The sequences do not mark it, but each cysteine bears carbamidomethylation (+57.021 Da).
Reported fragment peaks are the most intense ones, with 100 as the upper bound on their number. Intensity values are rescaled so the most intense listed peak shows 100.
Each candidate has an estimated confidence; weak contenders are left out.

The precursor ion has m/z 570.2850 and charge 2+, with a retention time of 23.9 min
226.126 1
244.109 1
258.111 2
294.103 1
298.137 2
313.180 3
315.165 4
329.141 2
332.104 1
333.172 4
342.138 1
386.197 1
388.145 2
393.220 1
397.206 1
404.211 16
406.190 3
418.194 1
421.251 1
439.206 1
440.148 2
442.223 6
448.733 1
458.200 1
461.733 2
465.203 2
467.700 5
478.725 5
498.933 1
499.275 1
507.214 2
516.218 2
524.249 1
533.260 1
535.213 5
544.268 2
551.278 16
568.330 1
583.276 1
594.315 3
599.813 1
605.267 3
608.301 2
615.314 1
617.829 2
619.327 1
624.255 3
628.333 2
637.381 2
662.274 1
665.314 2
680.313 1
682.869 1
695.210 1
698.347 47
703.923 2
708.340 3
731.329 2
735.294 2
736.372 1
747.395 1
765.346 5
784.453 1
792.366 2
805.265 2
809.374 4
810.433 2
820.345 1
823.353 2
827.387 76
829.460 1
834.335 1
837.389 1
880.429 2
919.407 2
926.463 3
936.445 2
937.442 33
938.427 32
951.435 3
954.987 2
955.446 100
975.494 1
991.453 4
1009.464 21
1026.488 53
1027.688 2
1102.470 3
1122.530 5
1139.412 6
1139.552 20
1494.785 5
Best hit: LAQEFFAEGK (prob. 99%)
Mods: none
Formula: C53H78N12O16
Intensity explained: 71%
Backbone bonds with an ion: 8 of 9
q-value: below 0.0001
Protein's organism: Periconia digitata
Precursor neutral mass: 1138.555 Da
Residues the ladder does not order: G9-K10
Fragment annotation: y8+ = 955.446, y7+ = 827.387, y9+ = 1026.488, y6+ = 698.347, y8-H2O+ = 937.442, y8-NH3+ = 938.427, y9-NH3+ = 1009.464, y4+ = 404.211, y5+ = 551.278, b4+ = 442.223, y7-H2O+ = 809.374, y3-H2O+ = 315.165, y3+ = 333.172, b3+ = 313.180, internal AQE = 329.141, b8-NH3+ = 919.407, b8+ = 936.445, y5-H2O+ = 533.260, b6+ = 736.372, y4-H2O+ = 386.197

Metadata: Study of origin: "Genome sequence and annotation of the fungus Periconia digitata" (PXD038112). Sample species: Periconia digitata. Conditions of this sample: strain: Y3 (CNCM I-4278); material: mycelium. The digestion used trypsin. Instrument used: timsTOF Pro.